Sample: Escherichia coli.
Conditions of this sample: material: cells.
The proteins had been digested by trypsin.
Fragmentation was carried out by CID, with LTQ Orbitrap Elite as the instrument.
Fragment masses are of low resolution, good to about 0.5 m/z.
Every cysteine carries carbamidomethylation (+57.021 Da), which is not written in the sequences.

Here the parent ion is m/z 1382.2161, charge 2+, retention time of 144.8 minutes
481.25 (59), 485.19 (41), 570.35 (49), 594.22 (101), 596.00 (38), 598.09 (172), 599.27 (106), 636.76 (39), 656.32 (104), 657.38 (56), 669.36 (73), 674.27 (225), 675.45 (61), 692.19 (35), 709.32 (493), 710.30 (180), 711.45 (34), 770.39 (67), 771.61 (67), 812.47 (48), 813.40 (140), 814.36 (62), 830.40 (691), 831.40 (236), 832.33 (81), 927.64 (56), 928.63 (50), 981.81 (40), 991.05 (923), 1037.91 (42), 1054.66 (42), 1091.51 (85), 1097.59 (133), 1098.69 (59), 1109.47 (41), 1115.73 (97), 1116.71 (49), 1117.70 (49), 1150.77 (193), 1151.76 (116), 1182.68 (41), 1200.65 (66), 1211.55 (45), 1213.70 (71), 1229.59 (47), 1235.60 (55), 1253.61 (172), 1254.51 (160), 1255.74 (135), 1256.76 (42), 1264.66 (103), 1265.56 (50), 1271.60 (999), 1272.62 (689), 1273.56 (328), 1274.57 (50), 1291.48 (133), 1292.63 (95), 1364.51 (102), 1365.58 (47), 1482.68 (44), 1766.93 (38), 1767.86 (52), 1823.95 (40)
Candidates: {"[Gln->pyro-Glu]-QVCNLADPVGQVIDGGVLDSGLRLER": "90%"}
Molecular formula: C117H195N35O40S
Bond coverage: 5 of 25
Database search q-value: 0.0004
Order not fixed by the main ion series: Q1-N4, A6-V12, I13-D14, G15-D19, S20-R26
Ions assigned: 485.19 b4, 570.35 a5, 598.09 b5, 812.47 y7-H2O, 813.40 y7-NH3, 814.36 y7-NH3 M+1, 830.40 y7, 831.40 y7 M+1, 1253.61 y12-H2O, 1254.51 y12-H2O M+1, 1264.66 b12, 1265.56 b12 M+1, 1271.60 y12, 1272.62 y12 M+1, 1482.68 y14-NH3, 1766.93 y17-NH3